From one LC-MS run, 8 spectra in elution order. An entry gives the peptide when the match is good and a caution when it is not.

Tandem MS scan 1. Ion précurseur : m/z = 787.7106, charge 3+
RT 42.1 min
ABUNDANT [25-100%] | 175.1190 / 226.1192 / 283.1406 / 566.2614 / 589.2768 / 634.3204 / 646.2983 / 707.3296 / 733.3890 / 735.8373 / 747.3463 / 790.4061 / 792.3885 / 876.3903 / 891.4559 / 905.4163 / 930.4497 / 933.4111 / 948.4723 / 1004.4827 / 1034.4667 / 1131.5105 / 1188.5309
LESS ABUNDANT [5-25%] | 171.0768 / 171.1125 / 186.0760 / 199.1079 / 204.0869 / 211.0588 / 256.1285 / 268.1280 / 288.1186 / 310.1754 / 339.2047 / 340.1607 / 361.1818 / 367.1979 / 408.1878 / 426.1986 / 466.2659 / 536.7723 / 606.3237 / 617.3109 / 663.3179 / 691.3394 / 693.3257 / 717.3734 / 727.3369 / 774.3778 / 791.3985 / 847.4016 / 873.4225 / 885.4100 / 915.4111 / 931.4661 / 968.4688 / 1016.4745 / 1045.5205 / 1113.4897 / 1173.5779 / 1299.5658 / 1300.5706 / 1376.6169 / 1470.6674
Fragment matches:
- int P[+15.9949]G, 171.0768
- int PT-CO, 171.1125
- y1, 175.1190
- int PT, 199.1079
- int PQ, 226.1192
- b3, 256.1285
- int GPP[+15.9949], 268.1280
- int GPQ, 283.1406
- int TGE, 288.1186
- int GPQG, 340.1607
- y3, 361.1818
- int PP[+15.9949]GV, 367.1979
- b5-H2O, 408.1878
- b5, 426.1986
- int PP[+15.9949]GVV, 466.2659
- y11 2+, 566.2614
- y5, 589.2768
- y6, 646.2983
- b8, 693.3257
- y14 2+, 707.3296
- y15 2+, 735.8373
- y7, 747.3463
- b9-H2O, 774.3778
- b9, 792.3885
- y8, 876.3903
- b10, 891.4559
- y9, 933.4111
- b11, 948.4723
- y20 2+, 968.4688
- y10, 1034.4667
- b12, 1045.5205
- y11-H2O, 1113.4897
- y11, 1131.5105
- b13, 1173.5779
- y12, 1188.5309
- y13-NH3, 1299.5658
- y13-NH3 isotope, 1300.5706
- y15, 1470.6674
Best hit: TGPP[+15.9949]GPP[+15.9949]GVVGPQGPTGETGPMGER
Est. probability: 70%
Close rivals: n/a

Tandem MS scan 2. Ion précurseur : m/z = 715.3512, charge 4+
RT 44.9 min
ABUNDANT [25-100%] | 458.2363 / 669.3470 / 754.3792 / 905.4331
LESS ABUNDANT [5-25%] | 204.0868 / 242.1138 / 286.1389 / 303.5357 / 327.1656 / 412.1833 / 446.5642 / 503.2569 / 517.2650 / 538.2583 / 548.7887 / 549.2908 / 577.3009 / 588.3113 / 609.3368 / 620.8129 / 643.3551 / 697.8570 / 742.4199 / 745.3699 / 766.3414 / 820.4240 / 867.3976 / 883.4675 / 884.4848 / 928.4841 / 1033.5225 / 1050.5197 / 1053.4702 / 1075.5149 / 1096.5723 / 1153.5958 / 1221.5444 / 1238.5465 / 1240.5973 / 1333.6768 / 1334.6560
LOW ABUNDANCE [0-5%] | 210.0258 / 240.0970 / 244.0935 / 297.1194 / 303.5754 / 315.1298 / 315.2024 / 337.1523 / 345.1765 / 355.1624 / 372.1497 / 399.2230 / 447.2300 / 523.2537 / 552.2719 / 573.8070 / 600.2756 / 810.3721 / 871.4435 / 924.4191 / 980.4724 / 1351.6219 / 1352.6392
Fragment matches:
- int GPS, 242.1138
- int GEV, 286.1389
- b3-H2O, 297.1194
- b3, 315.1298
- int P[+15.9949]GPS, 355.1624
- b4, 372.1497
- int EQGP, 412.1833
- y14 3+, 446.5642
- y4, 458.2363
- y16 3+, 503.2569
- y11 2+, 548.7887
- y11 2+ isotope, 549.2908
- y12 2+, 577.3009
- int PP[+15.9949]GFQG, 600.2756
- y13 2+, 620.8129
- y6, 643.3551
- y14 2+, 669.3470
- y15 2+, 697.8570
- y7, 742.4199
- y16-H2O 2+, 745.3699
- y16 2+, 754.3792
- y9, 928.4841
- b11, 1053.4702
- y11, 1096.5723
- y12, 1153.5958
- b13, 1238.5465
- b27-H2O 2+, 1240.5973
- b14, 1351.6219
Best hit: GEQGPP[+15.9949]GPP[+15.9949]GFQGLP[+15.9949]GPSGPAGEVGKPGER
Est. probability: 30%
Close rivals: n/a

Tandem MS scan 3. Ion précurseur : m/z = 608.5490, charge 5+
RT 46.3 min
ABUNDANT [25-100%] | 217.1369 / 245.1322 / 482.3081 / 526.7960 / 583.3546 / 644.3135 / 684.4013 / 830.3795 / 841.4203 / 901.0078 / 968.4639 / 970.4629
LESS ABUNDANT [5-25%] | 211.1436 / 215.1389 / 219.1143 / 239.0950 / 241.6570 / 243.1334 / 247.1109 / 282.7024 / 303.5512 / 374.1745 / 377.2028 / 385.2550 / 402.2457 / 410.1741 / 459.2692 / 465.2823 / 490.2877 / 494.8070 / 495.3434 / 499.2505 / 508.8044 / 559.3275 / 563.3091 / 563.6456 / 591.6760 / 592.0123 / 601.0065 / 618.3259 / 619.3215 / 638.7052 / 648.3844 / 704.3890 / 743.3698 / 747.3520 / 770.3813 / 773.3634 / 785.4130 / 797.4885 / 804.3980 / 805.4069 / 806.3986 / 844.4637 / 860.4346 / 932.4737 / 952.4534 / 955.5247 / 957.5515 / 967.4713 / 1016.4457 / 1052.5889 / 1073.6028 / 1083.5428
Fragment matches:
- y4 2+, 241.6570
- y3, 385.2550
- b7 2+, 402.2457
- b8 2+, 459.2692
- y4-NH3, 465.2823
- y4, 482.3081
- b4, 495.3434
- int P[+15.9949]GSAGI, 499.2505
- b9 2+, 508.8044
- b10 2+, 559.3275
- y11 2+, 563.3091
- y5, 583.3546
- b18 3+, 601.0065
- b19 3+, 638.7052
- y6, 684.4013
- y7, 797.4885
- b17 2+, 844.4637
- b18 2+, 901.0078
- b29 3+, 955.5247
- b19 2+, 957.5515
- y22-H2O 2+, 1052.5889
Best hit: RKPLPPNNVTGKP[+15.9949]GSAGIISSGPITTPPLR
Est. probability: 35%
Close rivals: n/a

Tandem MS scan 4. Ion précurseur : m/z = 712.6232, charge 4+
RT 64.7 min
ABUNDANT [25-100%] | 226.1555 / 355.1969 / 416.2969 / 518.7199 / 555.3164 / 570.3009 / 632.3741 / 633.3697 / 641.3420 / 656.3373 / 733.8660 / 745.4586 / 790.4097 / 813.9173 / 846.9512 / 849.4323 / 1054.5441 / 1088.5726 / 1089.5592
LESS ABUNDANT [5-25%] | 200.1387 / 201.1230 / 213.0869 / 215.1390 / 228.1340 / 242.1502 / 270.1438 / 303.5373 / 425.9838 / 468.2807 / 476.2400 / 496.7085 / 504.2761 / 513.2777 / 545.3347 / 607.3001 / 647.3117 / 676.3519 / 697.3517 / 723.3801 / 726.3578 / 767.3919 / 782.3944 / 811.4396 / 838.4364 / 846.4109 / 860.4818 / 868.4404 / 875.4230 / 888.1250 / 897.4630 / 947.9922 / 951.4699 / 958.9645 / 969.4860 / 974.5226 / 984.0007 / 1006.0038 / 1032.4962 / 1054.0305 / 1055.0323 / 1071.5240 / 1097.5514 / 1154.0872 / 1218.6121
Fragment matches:
- y3-NH3 2+, 200.1387
- int PKE, 355.1969
- y3, 416.2969
- int PKEI, 468.2807
- y4, 545.3347
- int PKEIS, 555.3164
- y5, 632.3741
- y12 2+, 733.8660
- y6, 745.4586
- y13 2+, 790.4097
- y14-NH3 2+, 838.4364
- y14 2+, 846.9512
- y7, 860.4818
- y15 2+, 897.4630
- y16 2+, 947.9922
- y8, 974.5226
- y18 2+, 1054.0305
- b10, 1054.5441
- y9-NH3, 1071.5240
- y9, 1088.5726
- y19 2+, 1097.5514
- y20 2+, 1154.0872
- y21 2+, 1218.6121
Best hit: SVPKEISPDTTLLDLQNNDISELRK with a sodium ion in place of a proton (+21.982 Da) (unlocalised)
Est. probability: 90%
Close rivals: n/a

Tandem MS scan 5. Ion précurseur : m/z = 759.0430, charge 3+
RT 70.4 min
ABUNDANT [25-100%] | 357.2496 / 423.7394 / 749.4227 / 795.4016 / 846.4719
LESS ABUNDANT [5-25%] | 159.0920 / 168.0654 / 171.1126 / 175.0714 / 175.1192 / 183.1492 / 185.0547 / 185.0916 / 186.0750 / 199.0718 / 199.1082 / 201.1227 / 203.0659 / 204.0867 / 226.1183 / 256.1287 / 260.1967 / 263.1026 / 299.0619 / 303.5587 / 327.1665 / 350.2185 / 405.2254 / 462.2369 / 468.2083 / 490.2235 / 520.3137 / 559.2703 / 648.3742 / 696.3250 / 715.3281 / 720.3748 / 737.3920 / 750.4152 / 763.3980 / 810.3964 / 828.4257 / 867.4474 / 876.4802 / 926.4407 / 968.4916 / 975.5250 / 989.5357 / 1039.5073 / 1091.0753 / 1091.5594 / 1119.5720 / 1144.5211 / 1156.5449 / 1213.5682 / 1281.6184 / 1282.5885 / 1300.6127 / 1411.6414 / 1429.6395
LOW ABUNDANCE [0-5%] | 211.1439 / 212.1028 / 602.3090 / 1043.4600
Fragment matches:
- int PT-CO, 171.1126
- a2, 175.0714
- int PI-CO, 183.1492
- b2-H2O, 185.0547
- int PT, 199.1082
- b2, 203.0659
- int PI, 211.1439
- int PTG, 256.1287
- y2, 260.1967
- int PTGA, 327.1665
- int VIH, 350.2185
- y3, 357.2496
- y8 2+, 423.7394
- y4, 520.3137
- b6, 559.2703
- y6, 648.3742
- b7, 696.3250
- y7, 749.4227
- b8, 795.4016
- y8, 846.4719
- b9, 926.4407
- y9, 975.5250
- b10, 1039.5073
- y11, 1119.5720
Best hit: DSSGVIHVMLN[+0.9840]GSEPTGAYPIK with an M+2 precursor
Est. probability: 90%
Close rivals: n/a

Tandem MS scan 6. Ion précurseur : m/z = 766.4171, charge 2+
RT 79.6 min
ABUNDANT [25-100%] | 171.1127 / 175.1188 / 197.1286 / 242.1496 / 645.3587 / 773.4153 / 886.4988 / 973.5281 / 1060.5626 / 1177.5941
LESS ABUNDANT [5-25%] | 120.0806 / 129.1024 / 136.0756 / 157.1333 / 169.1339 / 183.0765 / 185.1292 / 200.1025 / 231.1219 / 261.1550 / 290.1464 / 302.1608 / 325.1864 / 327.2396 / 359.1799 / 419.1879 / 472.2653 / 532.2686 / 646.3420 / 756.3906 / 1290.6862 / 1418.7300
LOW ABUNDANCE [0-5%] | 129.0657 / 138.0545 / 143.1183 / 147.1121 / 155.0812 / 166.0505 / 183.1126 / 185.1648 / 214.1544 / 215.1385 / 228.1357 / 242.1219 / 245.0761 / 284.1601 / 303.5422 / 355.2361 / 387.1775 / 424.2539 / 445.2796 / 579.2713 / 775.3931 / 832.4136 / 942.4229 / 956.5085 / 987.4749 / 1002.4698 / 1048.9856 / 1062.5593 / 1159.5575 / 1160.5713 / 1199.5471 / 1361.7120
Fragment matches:
- int GA, 129.0657
- a2, 143.1183
- int AL-CO, 157.1333
- b2, 171.1127
- y1, 175.1188
- int AL, 185.1292
- a3, 214.1544
- b3, 242.1496
- int ED, 245.0761
- y2, 290.1464
- a4, 327.2396
- b4, 355.2361
- y3, 419.1879
- y4, 532.2686
- y5, 645.3587
- y6-NH3, 756.3906
- y6, 773.4153
- y7, 886.4988
- y8-NH3, 956.5085
- y8, 973.5281
- y9, 1060.5626
Best hit: LGALN[+0.9840]SSLQLLEDR with an M+2 precursor
Est. probability: 85%
Close rivals: n/a

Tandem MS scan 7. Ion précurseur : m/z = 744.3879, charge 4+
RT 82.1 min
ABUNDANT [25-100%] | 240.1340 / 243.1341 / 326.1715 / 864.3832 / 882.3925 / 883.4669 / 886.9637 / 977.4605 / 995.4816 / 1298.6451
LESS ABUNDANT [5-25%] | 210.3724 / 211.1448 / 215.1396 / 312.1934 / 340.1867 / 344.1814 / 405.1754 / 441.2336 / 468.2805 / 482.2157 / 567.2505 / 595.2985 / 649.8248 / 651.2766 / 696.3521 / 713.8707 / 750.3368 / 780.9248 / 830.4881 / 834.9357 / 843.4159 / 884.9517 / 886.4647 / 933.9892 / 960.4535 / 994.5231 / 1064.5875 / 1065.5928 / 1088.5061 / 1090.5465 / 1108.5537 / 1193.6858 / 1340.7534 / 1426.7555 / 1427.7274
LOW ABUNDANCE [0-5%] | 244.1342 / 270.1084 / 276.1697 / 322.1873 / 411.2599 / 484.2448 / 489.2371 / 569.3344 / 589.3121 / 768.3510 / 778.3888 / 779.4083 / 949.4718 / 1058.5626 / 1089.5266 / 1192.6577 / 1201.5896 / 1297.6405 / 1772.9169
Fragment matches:
- int ITP, 312.1934
- y2, 322.1873
- int PLE, 340.1867
- int TPLE, 441.2336
- int PLEK, 468.2805
- y3, 482.2157
- b9-H2O 2+, 489.2371
- y4, 595.2985
- b6-H2O, 651.2766
- y5, 696.3521
- b7-H2O, 750.3368
- b7, 768.3510
- y6, 843.4159
- b8-H2O, 864.3832
- b8, 882.3925
- y22 3+, 886.4647
- b9-H2O, 977.4605
- b9, 995.4816
- b10-H2O, 1090.5465
- b10, 1108.5537
Best hit: ESVTDHVNLITPLEKPLQN[+0.9840]FTLC[+57.0215]FR with an M+2 precursor
Est. probability: 50%
Close rivals: ESVTDHVNLITPLEKPLQNFTLC[+57.0215]FR with an M+3 precursor 20%; ESVTDHVNLITPLEKPLQ[+0.9840]NFTLC[+57.0215]FR with an M+2 precursor 20%
The 1 Da shift has two readings: isotope or deamidation.

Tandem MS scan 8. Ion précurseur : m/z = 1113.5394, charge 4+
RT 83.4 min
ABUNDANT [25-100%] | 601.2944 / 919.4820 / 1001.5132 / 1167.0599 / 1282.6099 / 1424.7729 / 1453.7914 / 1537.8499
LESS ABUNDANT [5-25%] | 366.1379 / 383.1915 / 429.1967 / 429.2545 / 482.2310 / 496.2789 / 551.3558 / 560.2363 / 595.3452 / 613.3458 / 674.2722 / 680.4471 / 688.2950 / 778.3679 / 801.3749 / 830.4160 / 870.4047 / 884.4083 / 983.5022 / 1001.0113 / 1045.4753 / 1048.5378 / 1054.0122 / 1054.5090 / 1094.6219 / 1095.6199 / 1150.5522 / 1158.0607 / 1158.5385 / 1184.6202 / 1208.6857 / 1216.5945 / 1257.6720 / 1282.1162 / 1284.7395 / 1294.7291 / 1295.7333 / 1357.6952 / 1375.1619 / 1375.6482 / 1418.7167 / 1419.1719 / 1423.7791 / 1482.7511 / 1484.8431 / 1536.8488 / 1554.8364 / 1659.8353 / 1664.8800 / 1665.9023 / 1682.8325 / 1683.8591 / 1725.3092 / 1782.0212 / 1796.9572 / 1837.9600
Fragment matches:
- b5-H2O, 496.2789
- y6, 601.2944
- y20 3+, 778.3679
- y14 2+, 830.4160
- y18 2+, 1054.0122
- y18 2+ isotope, 1054.5090
- y20-H2O 2+, 1158.0607
- y20-NH3 2+, 1158.5385
- y20 2+, 1167.0599
- y21 2+, 1216.5945
- y12-H2O, 1357.6952
- y14, 1659.8353
Best hit: LGELTMTDATPDSLSLSWTVPEGQFDHFLVQYRN[+0.9840]GDGQPK
Est. probability: 55%
Close rivals: n/a

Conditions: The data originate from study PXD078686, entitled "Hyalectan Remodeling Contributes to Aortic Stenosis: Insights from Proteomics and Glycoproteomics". Organism(s): Homo sapiens. Human aortic valve leaflets from heart transplant donors (controls) and from patients with calcific aortic valve disease, the latter split into noncalcified and calcified regions, were profiled by extracellular matrix proteomics to study hyalectan remodelling. This dataset holds the guanidine hydrochloride (core matrisome) extracts. Conditions of this sample: material: aortic valve leaflet; extract: 4 M guanidine hydrochloride extract (core matrisome), deglycosylated. enzyme=trypsin. Tandem mass spectra were obtained on Q Exactive HF by means of HCD fragmentation.